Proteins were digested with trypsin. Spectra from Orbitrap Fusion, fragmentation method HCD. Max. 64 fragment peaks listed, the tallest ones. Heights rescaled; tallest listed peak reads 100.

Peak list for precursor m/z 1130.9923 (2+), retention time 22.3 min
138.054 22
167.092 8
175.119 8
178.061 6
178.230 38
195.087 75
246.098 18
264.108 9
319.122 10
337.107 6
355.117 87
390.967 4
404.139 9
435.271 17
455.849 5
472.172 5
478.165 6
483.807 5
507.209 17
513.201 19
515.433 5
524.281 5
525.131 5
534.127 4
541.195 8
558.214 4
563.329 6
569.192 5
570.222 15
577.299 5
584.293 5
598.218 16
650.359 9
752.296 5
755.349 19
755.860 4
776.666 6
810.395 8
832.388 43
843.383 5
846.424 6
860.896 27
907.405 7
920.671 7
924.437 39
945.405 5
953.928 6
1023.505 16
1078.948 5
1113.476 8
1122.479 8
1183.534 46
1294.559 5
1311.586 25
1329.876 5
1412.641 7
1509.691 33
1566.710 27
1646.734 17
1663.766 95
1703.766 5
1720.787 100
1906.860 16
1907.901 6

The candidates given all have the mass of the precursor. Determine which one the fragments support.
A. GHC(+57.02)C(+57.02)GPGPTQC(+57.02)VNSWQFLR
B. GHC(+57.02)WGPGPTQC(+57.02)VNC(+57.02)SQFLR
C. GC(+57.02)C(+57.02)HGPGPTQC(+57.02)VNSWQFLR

The answer is B.

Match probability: 99%
Labelled peaks:
175.119	y1
435.271	y3
563.329	y4
650.359	y5
810.395	y6
924.437	y7
1023.505	y8
1183.534	y9
1311.586	y10
1412.641	y11
1509.691	y12
755.349	y12(2+)
1566.710	y13
1663.766	y14
832.388	y14(2+)
1720.787	y15
860.896	y15(2+)
1906.860	y16
953.928	y16(2+)
195.087	b2
355.117	b3
541.195	b4
598.218	b5
752.296	b7
907.405	y7-17
1294.559	y10-17
1646.734	y14-17
1703.766	y15-17
337.107	b3-18
167.092	a2
513.201	a4
570.222	a5
1122.479	precursor-17(2+)
404.139	int(C(+57.02)WG)